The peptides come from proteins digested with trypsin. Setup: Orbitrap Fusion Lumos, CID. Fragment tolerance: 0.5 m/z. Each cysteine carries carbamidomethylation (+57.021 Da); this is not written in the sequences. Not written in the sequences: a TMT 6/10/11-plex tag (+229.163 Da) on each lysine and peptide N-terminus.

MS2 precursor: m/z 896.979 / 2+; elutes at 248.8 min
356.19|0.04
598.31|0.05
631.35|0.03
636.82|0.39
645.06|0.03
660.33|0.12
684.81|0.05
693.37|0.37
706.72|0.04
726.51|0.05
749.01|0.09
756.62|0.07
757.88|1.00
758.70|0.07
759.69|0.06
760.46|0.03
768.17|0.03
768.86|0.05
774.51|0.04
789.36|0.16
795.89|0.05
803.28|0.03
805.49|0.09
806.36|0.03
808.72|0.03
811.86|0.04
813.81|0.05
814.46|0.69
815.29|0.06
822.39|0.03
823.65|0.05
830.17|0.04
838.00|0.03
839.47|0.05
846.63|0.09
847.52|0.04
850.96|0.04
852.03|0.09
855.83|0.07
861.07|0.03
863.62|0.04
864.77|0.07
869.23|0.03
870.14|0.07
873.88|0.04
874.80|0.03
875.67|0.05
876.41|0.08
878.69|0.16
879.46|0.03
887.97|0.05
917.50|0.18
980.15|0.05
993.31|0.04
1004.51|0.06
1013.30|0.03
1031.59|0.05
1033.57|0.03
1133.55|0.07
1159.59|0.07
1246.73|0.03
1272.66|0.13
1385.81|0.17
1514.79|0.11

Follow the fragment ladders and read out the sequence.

From precursor m/z 896.979 and charge 2+, the neutral mass comes to 1791.943 Da.

y series, read from the C-terminus, beginning at water plus a proton (19.018):
y? 876.41: +857.39 = an open gap
y? 1004.51: +128.10 = a gap, perhaps Q, or A + G
y? 1133.55: +129.04 = E
y? 1246.73: +113.18 = L/I
Remainder from the last y ion to MH+: 546.22 = a gap, perhaps M + W, after taking off the terminal +229.16

b series, read from the N-terminus, starting from a proton (1.007):
b? 660.33: +659.32 = an open gap
b? 789.36: +129.03 = E
b? 846.63: +57.27 = G
b? 917.50: +70.87 = A
b? 1031.59: +114.09 = N
b? 1159.59: +128.00 = Q
b? 1272.66: +113.07 = L/I
b? 1385.81: +113.15 = L/I
b? 1514.79: +128.98 = E
The last b ion falls 260.15 short of MH+ minus water, which corresponds to a gap, perhaps E + M, or F + L/I, or L/I + M(+15.99), or P + Y

Combined: [546.22]LEGANQLLE[260.15]. These steps give only the mass of each gap. L stands for leucine or isoleucine, which have the same mass.

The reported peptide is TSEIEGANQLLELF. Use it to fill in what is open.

(tmt)-TSE accounts for the 546.22 gap (calc. 546.285).
LF accounts for the 260.15 gap (calc. 260.152).
Calculated mass 1791.946 Da; observed 1791.943 Da.

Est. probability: 99%
Marked peaks:
660.33 → b4
789.36 → b5
846.63 → b6
847.52 → b6 isotope
876.41 → y7
887.97 → p-H2O 2+
917.50 → b7
1004.51 → y9
1031.59 → b8
1133.55 → y10
1159.59 → b9
1246.73 → y11
1272.66 → b10
1385.81 → b11
1514.79 → b12